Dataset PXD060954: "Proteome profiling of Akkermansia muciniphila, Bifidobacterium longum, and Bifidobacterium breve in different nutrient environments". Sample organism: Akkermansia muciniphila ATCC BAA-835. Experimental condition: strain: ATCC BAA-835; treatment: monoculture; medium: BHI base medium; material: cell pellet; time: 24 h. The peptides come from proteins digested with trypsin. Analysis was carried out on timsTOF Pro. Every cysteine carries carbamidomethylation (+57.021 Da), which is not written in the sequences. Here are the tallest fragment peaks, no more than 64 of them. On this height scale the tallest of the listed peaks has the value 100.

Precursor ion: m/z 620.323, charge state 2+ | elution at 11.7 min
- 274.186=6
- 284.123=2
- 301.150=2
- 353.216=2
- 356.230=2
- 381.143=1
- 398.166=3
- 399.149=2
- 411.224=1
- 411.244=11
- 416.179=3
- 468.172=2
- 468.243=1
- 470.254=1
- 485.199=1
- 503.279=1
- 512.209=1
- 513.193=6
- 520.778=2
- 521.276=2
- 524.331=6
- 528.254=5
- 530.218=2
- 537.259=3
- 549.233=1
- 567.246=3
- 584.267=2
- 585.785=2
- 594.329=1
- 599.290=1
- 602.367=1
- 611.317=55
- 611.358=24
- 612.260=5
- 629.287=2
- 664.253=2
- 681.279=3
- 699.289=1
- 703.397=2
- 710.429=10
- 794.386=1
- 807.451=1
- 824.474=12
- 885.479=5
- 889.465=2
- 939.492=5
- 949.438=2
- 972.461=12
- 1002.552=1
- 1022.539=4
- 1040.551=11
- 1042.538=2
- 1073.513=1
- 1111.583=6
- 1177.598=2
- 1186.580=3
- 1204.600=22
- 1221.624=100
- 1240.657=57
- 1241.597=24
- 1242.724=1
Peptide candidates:
1. QATDNVSLHVR: near certain
PTMs: none
Elemental formula: C51H86N18O18
Calculated monoisotopic mass: 1238.6367 Da
Explained intensity: 41%
Backbone bonds with an ion: 9 of 10
Source protein: TonB-dependent receptor (Amuc_1684, B2UM58)
Organism: Akkermansia muciniphila
Termini: one end was not made by the enzyme
Stretches of unproven order: V10-R11
Labelled peaks:
- 274.186=6 "y2"
- 284.123=2 "b3-NH3"
- 301.150=2 "b3"
- 353.216=2 "?"
- 356.230=2 "?"
- 381.143=1 "?"
- 398.166=3 "b4-H2O"
- 399.149=2 "b4-NH3"
- 411.224=1 "?"
- 411.244=11 "y3"
- 416.179=3 "b4"
- 468.172=2 "?"
- 468.243=1 "?"
- 470.254=1 "y8++"
- 485.199=1 "?"
- 503.279=1 "?"
- 512.209=1 "b5-H2O"
- 513.193=6 "b5-NH3"
- 520.778=2 "y9++"
- 521.276=2 "y9++ iso1"
- 524.331=6 "y4"
- 528.254=5 "?"
- 530.218=2 "b5"
- 537.259=3 "?"
- 549.233=1 "?"
- 567.246=3 "?"
- 584.267=2 "?"
- 585.785=2 "?"
- 594.329=1 "y5-NH3"
- 599.290=1 "?"
- 602.367=1 "?"
- 611.317=55 "precursor-H2O++"
- 611.358=24 "y5"
- 612.260=5 "b6-NH3"
- 629.287=2 "b6"
- 664.253=2 "?"
- 681.279=3 "?"
- 699.289=1 "b7-NH3"
- 703.397=2 "?"
- 710.429=10 "y6"
- 794.386=1 "?"
- 807.451=1 "y7-NH3"
- 824.474=12 "y7"
- 885.479=5 "?"
- 889.465=2 "?"
- 939.492=5 "y8"
- 949.438=2 "b9-NH3"
- 972.461=12 "?"
- 1002.552=1 "?"
- 1022.539=4 "y9-H2O"
- 1040.551=11 "y9"
- 1042.538=2 "?"
- 1073.513=1 "?"
- 1111.583=6 "y10"
- 1177.598=2 "?"
- 1186.580=3 "?"
- 1204.600=22 "?"
- 1221.624=100 "?"
- 1240.657=57 "?"
- 1241.597=24 "?"
- 1242.724=1 "?"